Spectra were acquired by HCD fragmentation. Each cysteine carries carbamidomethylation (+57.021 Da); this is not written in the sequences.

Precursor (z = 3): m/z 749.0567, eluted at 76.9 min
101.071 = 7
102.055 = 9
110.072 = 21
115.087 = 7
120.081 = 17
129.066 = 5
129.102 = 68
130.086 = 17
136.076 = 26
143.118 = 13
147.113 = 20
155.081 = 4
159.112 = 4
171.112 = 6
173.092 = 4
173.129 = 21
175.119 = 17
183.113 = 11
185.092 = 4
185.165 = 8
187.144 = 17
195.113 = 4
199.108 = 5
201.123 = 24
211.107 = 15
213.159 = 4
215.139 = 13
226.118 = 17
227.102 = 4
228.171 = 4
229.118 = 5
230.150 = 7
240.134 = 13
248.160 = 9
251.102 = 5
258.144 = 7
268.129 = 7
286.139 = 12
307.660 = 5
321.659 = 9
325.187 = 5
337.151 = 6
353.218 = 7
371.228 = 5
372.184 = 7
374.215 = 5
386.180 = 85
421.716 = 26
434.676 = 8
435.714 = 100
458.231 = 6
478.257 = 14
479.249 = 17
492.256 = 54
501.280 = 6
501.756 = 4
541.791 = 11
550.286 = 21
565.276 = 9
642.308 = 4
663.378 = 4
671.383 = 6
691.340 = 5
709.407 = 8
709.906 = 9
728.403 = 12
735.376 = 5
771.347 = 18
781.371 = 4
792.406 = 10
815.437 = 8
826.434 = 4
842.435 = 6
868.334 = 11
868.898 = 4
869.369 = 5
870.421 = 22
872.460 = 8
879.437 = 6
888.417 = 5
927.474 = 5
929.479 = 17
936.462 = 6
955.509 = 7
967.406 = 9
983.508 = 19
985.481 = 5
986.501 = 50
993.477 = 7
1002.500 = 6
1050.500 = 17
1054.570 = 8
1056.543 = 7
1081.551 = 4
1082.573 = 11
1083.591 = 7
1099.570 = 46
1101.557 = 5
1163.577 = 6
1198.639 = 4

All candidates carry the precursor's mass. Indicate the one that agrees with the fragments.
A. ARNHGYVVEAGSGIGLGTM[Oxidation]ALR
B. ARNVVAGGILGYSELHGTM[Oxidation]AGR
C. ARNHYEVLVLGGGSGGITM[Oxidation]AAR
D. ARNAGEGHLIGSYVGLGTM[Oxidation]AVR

Pick C, ARNHYEVLVLGGGSGGITM[Oxidation]AAR. The counts of b and y ions that match are 2 for A, 1 for B, 20 for C and 6 for D.

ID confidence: 99%
Ions assigned:
435.714 → b7 2+
386.180 → b6 2+
492.256 → b8 2+
986.501 → y12-CH4SO
136.076 → imm. Y
870.421 → b7
110.072 → imm. H
983.508 → b8
771.347 → b6
929.479 → y11-CH4SO
1050.500 → y12
175.119 → y1
479.249 → b4
728.403 → y8-CH4SO
1082.573 → b9
541.791 → b9 2+
792.406 → y8
321.659 → b5 2+
565.276 → y5
102.055 → imm. E
815.437 → y9-CH4SO
872.460 → y10-CH4SO
993.477 → y11
955.509 → a8
879.437 → y9
501.280 → y5-CH4SO
671.383 → y7-CH4SO
1163.577 → y13
936.462 → y10
735.376 → y7
642.308 → b5